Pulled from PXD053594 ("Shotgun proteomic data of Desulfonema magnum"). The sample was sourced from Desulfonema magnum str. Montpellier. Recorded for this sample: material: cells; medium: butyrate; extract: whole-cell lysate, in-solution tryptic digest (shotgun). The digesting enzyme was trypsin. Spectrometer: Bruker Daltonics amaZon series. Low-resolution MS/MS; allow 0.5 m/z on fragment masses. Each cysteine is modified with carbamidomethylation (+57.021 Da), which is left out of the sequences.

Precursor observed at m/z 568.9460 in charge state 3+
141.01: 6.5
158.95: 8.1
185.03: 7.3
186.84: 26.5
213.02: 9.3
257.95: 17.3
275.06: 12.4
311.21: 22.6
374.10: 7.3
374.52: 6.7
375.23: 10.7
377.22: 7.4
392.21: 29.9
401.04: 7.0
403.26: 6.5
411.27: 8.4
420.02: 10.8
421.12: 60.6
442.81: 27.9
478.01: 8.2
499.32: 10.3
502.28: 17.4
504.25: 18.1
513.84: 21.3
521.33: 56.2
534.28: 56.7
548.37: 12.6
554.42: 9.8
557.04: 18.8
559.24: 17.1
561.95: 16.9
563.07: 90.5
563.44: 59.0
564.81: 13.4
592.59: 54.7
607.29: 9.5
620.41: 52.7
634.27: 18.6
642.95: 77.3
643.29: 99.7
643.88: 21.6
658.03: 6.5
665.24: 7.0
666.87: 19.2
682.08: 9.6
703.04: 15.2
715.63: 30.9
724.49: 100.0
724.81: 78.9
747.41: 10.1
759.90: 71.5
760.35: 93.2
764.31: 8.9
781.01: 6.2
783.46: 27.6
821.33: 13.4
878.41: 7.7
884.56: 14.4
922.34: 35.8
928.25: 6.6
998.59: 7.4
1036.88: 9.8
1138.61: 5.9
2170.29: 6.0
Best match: DAAYVSDVTYVFVQK
Match probability: 0.99
Elemental formula: C79H117N17O25
Interpreted peaks: 257.95 b3; 275.06 y2; 374.10 y3; 392.21 y6(2+); 403.26 b4-H2O; 411.27 b8(2+); 421.12 b4; 442.81 y7(2+); 502.28 b5-H2O; 504.25 y4-NH3; 521.33 y4; 534.28 b10-H2O(2+); 563.07 precursor-H2O(3+); 592.59 b11(2+); 607.29 b6; 620.41 y5; 634.27 y11-NH3(2+) or y11-H2O(2+); 643.29 y11(2+); 715.63 b13(2+) or y12-H2O(2+); 724.49 y12(2+); 760.35 y13(2+); 783.46 y6; 821.33 b8; 884.56 y7; 922.34 b9